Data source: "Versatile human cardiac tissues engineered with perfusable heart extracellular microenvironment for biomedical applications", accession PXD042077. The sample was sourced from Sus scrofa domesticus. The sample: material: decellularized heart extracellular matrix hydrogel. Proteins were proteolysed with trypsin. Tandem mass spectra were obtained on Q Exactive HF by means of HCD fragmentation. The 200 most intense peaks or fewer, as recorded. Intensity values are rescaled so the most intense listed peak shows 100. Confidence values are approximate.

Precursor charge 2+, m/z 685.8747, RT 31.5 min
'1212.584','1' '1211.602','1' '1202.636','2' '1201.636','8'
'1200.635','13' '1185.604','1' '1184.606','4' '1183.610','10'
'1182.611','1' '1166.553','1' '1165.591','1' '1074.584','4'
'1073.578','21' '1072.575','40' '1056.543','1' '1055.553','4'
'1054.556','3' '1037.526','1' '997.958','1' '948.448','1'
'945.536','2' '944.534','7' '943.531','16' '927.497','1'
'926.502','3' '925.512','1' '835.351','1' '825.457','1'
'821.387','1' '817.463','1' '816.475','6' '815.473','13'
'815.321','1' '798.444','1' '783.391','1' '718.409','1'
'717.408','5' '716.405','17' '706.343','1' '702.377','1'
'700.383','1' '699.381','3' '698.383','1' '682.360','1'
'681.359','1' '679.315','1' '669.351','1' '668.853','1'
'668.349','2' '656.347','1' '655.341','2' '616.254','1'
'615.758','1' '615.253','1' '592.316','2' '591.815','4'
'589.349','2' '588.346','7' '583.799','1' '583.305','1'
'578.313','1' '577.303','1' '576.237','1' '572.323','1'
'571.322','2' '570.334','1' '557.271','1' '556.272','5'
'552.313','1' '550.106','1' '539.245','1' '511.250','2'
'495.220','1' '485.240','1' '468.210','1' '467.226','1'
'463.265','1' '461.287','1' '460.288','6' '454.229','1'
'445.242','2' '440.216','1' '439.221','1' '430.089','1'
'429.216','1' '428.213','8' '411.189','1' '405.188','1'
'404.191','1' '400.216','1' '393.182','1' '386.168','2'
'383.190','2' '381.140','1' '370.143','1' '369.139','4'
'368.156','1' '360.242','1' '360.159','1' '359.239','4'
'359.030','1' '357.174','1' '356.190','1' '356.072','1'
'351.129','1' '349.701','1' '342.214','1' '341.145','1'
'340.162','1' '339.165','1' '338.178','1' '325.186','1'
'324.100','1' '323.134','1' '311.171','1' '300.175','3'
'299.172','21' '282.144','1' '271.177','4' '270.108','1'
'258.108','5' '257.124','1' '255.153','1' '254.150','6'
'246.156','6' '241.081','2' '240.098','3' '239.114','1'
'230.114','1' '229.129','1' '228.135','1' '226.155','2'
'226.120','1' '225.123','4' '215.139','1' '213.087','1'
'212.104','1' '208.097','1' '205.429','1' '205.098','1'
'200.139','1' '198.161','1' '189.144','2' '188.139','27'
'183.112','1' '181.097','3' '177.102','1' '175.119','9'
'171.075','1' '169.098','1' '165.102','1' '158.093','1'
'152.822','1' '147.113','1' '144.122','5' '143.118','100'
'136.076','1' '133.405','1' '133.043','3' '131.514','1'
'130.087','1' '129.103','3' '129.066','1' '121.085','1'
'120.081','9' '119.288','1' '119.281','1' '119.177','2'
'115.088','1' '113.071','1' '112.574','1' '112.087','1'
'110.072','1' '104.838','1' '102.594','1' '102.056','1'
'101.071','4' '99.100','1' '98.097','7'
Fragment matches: 101.071 Q immonium | 102.056 E immonium | 112.087 R-NH3 immonium | 143.118 a1 | 144.122 a1+i | 158.093 y1-NH3 | 175.119 y1 | 200.139 internal-QV-CO | 212.104 internal-QT-H2O | 215.139 internal-TL | 228.135 internal-QV | 229.129 y2-NH3 | 230.114 internal-QT | 240.098 internal-QE-H2O | 246.156 y2 | 257.124 internal-QQ | 258.108 internal-QE | 271.177 a2 | 282.144 b2-NH3 | 299.172 b2 | 300.175 b2+i | 339.165 internal-EQV-H2O | 342.214 y3-NH3 | 349.701 y6-H2O^2 | 356.190 internal-QVQ | 357.174 internal-EQV | 359.239 y3 | 360.242 y3+i | 368.156 internal-QEQ-H2O | 386.168 internal-QEQ | 400.216 a3 | 411.189 b3-NH3 | 428.213 b3 | 429.216 b3+i | 460.288 y4 | 461.287 y4+i | 463.265 y8-H2O^2 | 539.245 b4-NH3 | 556.272 b4 | 557.271 b4+i | 570.334 y5-H2O | 571.322 y5-NH3 | 572.323 y5-NH3+i | 588.346 y5 | 589.349 y5+i | 591.815 y10-H2O^2 | 592.316 y10-H2O^2+i | 655.341 b5 | 656.347 b5+i | 699.381 y6-NH3 | 700.383 y6-NH3+i | 716.405 y6 | 717.408 y6+i | 718.409 y6+2i | 798.444 y7-NH3 | 815.473 y7 | 816.475 y7+i | 926.502 y8-NH3 | 927.497 y8-NH3+i | 943.531 y8 | 944.534 y8+i | 945.536 y8+2i | 1054.556 y9-H2O | 1055.553 y9-NH3 | 1072.575 y9 | 1073.578 y9+i | 1074.584 y9+2i | 1183.610 y10-NH3 | 1184.606 y10-NH3+i | 1185.604 y10-NH3+2i | 1200.635 y10 | 1201.636 y10+i | 1202.636 y10+2i
Candidate sequences: {"(cam)-IQEQVQQTLAR": 0.85}
Modifications: carbamidomethylation on the N-terminus
Molecular formula: C57H99N19O20
Calculated mass: 1369.7314 Da
Error: +2.5 ppm
Intensity explained: 74%
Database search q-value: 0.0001
Measured neutral mass: 1369.735 Da
Order taken from the database: none